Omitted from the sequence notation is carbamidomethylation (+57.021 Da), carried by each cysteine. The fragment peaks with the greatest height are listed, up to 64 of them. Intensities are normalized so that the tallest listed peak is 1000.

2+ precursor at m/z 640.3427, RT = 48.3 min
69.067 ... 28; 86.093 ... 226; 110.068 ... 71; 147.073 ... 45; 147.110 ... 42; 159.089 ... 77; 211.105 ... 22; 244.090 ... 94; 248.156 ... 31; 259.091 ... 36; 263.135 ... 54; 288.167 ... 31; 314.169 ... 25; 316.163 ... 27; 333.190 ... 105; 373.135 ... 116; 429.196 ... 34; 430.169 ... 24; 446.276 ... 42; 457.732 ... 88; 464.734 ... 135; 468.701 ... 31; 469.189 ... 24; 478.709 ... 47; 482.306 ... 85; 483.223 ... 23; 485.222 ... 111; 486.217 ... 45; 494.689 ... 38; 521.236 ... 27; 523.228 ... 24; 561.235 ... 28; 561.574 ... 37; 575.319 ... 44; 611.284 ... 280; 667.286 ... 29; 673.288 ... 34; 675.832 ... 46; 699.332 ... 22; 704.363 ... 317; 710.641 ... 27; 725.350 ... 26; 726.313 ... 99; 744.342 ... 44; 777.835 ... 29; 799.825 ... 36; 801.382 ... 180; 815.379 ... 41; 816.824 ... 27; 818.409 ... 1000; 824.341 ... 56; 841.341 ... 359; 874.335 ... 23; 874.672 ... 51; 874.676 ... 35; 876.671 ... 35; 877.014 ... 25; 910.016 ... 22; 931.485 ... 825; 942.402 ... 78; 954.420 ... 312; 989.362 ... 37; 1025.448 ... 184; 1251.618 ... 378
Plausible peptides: {"ESSIIMHPLPR": "60%", "none of these": "40%"}
Neutral mass: 1278.671 Da
Peaks accounted for:
| m/z | ion |
|---|---|
| 482.31 | y4 |

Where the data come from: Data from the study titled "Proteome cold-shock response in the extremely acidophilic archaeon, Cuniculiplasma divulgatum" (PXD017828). The specimen is from Cuniculiplasma divulgatum. The sample: strain: S5 (JCM 30642T); material: cells; medium: modified DSMZ medium 88. Enzyme: trypsin.